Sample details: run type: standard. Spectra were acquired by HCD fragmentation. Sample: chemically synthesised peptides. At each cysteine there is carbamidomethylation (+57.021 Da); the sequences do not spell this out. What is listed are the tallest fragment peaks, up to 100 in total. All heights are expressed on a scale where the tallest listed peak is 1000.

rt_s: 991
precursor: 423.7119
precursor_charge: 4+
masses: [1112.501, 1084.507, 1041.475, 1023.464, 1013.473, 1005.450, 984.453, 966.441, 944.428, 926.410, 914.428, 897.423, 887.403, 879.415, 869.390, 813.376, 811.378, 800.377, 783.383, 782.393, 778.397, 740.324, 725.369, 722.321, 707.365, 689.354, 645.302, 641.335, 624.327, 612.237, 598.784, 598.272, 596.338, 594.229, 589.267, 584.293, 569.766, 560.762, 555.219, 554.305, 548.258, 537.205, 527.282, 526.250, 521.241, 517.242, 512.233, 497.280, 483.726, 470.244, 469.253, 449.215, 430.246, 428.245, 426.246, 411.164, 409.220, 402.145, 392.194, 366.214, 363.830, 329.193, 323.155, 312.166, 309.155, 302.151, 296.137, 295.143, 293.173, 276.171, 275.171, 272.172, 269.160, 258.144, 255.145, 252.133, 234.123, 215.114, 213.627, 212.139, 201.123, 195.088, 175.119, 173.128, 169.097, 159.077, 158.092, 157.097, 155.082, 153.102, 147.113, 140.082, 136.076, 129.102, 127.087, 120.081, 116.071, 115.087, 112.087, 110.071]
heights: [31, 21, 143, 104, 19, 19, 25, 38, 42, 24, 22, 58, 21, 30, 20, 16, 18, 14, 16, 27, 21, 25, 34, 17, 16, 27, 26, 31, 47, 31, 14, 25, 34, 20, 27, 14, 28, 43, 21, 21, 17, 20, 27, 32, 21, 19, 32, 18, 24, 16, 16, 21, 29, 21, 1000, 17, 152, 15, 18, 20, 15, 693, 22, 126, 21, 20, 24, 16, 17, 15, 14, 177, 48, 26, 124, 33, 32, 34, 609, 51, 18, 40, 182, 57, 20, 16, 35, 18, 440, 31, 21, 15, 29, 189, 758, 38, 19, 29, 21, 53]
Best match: GPPGFKGHTGDSGAPGPR [0.99]
PTMs: none | Calculated monoisotopic mass: 1690.8176 Da | Error: +0.5 ppm | Matched intensity: 73% | Order taken from the database: G1-P2, F5-G7, G10-D11
Fragment annotation:
H immonium	110.071
R-NH3 immonium	112.087
F immonium	120.081
a2+	127.087
b2+	155.082
y1-NH3+	158.092
internal-TG	159.077
internal-AP	169.097
y1+	175.119
internal-GH	195.088
y4++	213.627
b3-H2O+	234.123
b3+	252.133
y2-NH3+	255.145
y2+	272.172
internal-FK	276.171
internal-GHT	296.137
internal-PGF	302.151
b4+	309.155
y3-NH3+	312.166
y3+	329.193
y4-NH3+	409.220
internal-HTGD	411.164
y4+	426.246
internal-PGFK	430.246
y5+	497.280
b11-H2O++	517.242
b11++	526.250
y6+	554.305
b12-H2O++	560.762
b12++	569.766
b13-H2O++	589.267
b13++	598.272
internal-PGFKGH	624.327
b7+	641.335
b8+	778.397
y9+	813.376
y10+	914.428